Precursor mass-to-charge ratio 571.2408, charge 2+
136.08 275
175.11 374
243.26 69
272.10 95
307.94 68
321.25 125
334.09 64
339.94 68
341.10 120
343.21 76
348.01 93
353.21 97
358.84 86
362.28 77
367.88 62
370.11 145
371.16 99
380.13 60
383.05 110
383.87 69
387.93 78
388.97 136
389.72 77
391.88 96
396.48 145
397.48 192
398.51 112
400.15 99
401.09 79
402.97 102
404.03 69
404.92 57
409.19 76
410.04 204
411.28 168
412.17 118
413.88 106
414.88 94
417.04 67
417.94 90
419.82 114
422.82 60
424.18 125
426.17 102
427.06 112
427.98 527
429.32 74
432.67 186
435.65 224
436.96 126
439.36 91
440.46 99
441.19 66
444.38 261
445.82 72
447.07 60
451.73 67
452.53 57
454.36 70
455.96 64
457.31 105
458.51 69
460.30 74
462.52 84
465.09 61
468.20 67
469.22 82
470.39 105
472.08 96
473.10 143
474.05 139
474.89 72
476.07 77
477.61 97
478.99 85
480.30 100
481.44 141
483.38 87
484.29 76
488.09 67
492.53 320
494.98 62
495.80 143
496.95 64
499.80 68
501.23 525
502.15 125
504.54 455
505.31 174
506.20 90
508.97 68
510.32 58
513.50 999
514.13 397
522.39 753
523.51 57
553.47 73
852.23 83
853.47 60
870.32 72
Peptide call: no reliable match
Measured neutral mass: 1140.467 Da

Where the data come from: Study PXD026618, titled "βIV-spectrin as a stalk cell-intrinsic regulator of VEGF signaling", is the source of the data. The sample was obtained from Mus musculus. Experimental condition: material: endothelial cells; extract: phosphopeptide enrichment, TiO2. Acquired on Orbitrap Fusion Lumos. Fragment tolerance: 0.5 m/z.